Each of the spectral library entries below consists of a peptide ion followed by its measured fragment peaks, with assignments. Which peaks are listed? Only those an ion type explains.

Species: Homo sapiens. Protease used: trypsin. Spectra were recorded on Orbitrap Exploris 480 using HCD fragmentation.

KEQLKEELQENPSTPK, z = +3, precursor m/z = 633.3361
129.103 999 [y1-18]
147.113 304 [y1]
226.156 264 [y2-18]
240.134 189 [b2-18]
244.166 994 [y2]
258.143 181 [b2]
327.202 153 [y3-18]
482.262 242 [b4-17]
499.291 249 [b4]
529.303 603 [y5]
627.656 177 [parent-17(3+)]
628.330 347 [b10(2+)]
643.345 331 [y6]
772.389 435 [y7]
883.428 249 [y8-17]
885.453 268 [y15(2+)]
900.447 273 [y8]
Estimated confidence: very high, 99%

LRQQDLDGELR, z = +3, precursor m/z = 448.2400
175.120 423 [y1]
270.196 292 [b2]
288.206 553 [y2]
474.269 720 [y4]
589.296 999 [y5]
641.338 939 [b5]
Estimated confidence: very high, 99%

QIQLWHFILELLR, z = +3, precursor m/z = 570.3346
120.082 476 [imm F]
175.121 405 [y1]
214.156 550 [a2]
394.717 300 [b6-18(2+)]
530.334 381 [y4]
643.420 960 [y5]
756.504 999 [y6]
903.573 962 [y7]
1040.626 678 [y8]
Estimated confidence: very high, 99%